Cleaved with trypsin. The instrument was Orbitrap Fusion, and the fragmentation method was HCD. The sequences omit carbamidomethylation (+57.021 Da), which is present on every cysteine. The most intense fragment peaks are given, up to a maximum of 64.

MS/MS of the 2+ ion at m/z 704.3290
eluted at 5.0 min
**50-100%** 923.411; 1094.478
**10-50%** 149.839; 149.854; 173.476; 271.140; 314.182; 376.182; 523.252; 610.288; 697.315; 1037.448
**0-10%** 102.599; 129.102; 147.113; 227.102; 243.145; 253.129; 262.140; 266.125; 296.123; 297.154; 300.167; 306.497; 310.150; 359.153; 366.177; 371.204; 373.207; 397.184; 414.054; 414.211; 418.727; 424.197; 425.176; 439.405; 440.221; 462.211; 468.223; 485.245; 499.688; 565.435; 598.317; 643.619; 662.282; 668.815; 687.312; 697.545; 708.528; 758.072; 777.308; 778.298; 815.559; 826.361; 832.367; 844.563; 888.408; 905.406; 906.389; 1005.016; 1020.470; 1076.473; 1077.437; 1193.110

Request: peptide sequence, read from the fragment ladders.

The precursor m/z of 704.3290 at charge 2+ translates to a neutral mass of 1406.643 Da.

y ions read from the C-terminal end; the starting point is water plus a proton (19.018):
y1 147.113: +128.095 = K
y2 262.140: +115.027 = D
y3 376.182: +114.042 = N
y4 523.252: +147.070 = F
y5 610.288: +87.036 = S
y6 697.315: +87.027 = S
y7 826.361: +129.046 = E
y8 923.411: +97.050 = P
y9 1037.448: +114.037 = N
y10 1094.478: +57.030 = G
MH+ - last y ion: 313.17 = unidentified residues

Stepping through the b ions from the N-terminus, beginning from a proton (1.007):
b? 314.182: +313.175 = unidentified residues
b? 371.204: +57.022 = G
b? 485.245: +114.041 = N

Result: <313.175>GNPESSFNDK, incomplete where a mass is shown.

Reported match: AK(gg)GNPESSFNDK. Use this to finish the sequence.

The gap of 313.175 is AK(gg), calculated 313.175.
Whole peptide: calculated 1406.643 Da, measured 1406.643.

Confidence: confident, 99%
Explained peaks:
- 147.113: y1
- 262.140: y2
- 376.182: y3
- 523.252: y4
- 610.288: y5
- 697.315: y6
- 826.361: y7
- 923.411: y8
- 462.211: y8^2+
- 1037.448: y9
- 1094.478: y10
- 668.815: y11^2+
- 314.182: b2
- 371.204: b3
- 485.245: b4
- 129.102: y1-18
- 359.153: y3-17
- 905.406: y8-18
- 906.389: y8-17
- 1076.473: y10-18
- 1077.437: y10-17
- 297.154: b2-17
- 468.223: b4-17
- 227.102: internal PE
- 300.167: internal K(gg)G
- 414.211: internal K(gg)GN
- 662.282: internal PESSFN